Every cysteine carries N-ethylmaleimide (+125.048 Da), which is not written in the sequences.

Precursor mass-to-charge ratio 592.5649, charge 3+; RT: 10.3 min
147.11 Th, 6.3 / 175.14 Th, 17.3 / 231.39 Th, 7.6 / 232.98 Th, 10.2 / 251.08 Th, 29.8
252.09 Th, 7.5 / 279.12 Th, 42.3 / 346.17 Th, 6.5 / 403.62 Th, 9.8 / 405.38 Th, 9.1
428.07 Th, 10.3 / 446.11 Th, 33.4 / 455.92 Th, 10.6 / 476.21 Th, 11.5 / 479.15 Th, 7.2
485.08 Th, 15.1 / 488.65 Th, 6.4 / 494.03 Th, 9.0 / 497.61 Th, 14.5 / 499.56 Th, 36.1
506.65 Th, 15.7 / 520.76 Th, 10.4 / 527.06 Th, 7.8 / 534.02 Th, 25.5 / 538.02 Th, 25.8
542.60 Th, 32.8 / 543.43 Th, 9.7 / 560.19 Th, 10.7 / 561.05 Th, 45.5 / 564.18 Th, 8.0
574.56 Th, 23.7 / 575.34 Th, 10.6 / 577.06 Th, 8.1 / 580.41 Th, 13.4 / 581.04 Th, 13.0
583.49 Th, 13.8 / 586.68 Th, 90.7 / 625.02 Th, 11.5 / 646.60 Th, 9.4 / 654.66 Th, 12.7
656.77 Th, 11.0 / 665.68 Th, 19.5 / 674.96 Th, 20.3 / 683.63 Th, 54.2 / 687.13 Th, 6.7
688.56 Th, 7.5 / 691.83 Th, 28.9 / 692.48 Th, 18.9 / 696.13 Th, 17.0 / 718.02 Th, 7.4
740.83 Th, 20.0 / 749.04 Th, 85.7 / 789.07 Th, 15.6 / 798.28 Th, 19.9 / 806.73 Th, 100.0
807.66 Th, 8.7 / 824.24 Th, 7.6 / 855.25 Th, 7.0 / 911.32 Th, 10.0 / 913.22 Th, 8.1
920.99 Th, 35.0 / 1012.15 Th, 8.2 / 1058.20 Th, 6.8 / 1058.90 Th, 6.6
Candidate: YDMGHNHNDMDGVDR
Posterior probability: 99%
Mods: none
Mass error: -3.3 ppm
Intensity explained: 47%
Bond coverage: 10 of 14
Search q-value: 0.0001
Precursor neutral mass: 1774.673 Da
Order not fixed by the main ion series: G4-N6, G12-D14
Fragment assignments: 806.73 (y14^2), 749.04 (y13^2), 683.63 (y12^2), 561.05 (y5), 279.12 (b2), 920.99 (y8), 446.11 (y4), 542.60 (b9^2), 251.08 (a2), 665.68 (b11^2), 175.14 (y1), 485.08 (b8^2), 476.21 (b8-18^2), 656.77 (b11-18^2), 520.76 (y9-18^2), 428.07 (b7^2 or y4-18), 718.02 (b6), 855.25 (b7), 1058.20 (y9)

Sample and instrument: Proteolysis was carried out with trypsin. MS2 spectra: HCD, acquired on Orbitrap Fusion Lumos. Fragment masses are of low resolution, good to about 0.5 m/z.